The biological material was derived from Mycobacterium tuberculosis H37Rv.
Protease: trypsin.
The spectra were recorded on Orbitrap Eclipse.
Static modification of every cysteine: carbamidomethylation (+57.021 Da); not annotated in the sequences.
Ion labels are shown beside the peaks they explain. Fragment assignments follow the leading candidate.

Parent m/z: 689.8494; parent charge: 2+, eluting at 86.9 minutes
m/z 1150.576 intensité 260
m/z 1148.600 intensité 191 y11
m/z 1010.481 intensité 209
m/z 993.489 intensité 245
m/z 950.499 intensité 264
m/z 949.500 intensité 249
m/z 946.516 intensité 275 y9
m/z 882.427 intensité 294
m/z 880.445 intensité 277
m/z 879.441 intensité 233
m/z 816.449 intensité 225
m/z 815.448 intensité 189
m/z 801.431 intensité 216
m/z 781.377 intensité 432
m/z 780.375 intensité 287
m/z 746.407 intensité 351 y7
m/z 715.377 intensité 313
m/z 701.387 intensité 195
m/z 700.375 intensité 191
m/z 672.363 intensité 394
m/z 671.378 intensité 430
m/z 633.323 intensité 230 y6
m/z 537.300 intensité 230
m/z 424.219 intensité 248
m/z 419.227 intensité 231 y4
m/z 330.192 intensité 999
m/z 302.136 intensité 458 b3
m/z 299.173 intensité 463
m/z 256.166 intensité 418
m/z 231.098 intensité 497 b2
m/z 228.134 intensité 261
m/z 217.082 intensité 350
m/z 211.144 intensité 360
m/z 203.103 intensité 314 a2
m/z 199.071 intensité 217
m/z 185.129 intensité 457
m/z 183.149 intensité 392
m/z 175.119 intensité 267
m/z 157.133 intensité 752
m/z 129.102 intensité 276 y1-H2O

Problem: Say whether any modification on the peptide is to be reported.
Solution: No modification to report.

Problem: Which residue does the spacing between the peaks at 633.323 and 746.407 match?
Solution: Delta = 113.084; match: leucine or isoleucine (L/I) (residue mass 113.084).

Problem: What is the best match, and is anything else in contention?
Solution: TEAMTVIDVNTGK, probability 99%
Likely also present: AIALQSEEIYNK [z=2] - b2 185.129, b3 256.166, y3 424.219, y7 882.427, y8 1010.481